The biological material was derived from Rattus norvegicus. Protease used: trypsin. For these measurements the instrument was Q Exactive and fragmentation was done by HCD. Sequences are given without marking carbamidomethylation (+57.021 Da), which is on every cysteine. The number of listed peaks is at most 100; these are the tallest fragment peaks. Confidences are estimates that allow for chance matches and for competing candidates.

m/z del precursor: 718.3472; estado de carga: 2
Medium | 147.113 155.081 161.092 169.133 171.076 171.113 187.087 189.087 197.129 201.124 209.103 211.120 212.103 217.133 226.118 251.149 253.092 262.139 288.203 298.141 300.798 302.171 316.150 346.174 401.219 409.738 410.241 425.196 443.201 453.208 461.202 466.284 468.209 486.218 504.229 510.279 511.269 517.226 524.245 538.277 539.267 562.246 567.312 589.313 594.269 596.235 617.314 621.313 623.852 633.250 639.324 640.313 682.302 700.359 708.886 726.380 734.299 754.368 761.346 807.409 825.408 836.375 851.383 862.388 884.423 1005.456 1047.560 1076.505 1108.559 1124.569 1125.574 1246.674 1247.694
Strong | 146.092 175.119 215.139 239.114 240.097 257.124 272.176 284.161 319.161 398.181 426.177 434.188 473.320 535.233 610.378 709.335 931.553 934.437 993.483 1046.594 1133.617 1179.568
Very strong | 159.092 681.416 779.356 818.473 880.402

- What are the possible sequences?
  QQWITPFTN[Deamidated]GDK, probability 0.99

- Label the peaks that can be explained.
  779.356 (y7), 159.092 (Imm-W), 880.402 (y8), 426.177 (b3-NH3), 434.188 (y4), 239.114 (b2-H2O), 257.124 (b2), 319.161 (y3), 1179.568 (y10), 535.233 (y5), 240.097 (b2-NH3), 993.483 (y9), 709.335 (prec-H2O²⁺), 215.139 (internal-IT), 147.113 (y1), 862.388 (y8-H2O), 761.346 (y7-H2O), 425.196 (b3-H2O), 443.201 (b3), 538.277 (b4-H2O), 197.129 (internal-IT-H2O), 640.313 (b5-NH3), 682.302 (y6), 517.226 (y5-H2O), 461.202 (internal-PFTN[Deamidated]), 639.324 (b5-H2O), 401.219 (internal-WIT), 633.250 (internal-PFTN[Deamidated]GD), 346.174 (internal-TPF), 262.139 (y2), 884.423 (b7-NH3)

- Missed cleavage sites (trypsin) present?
  No missed sites.

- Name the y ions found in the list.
  y1, y2, y3, y4, y5, y6, y7, y8, y9 and y10.

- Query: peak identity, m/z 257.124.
  The peak at m/z 257.124 is the ion b2, which here means the first 2 residues (QQ), charge 1+.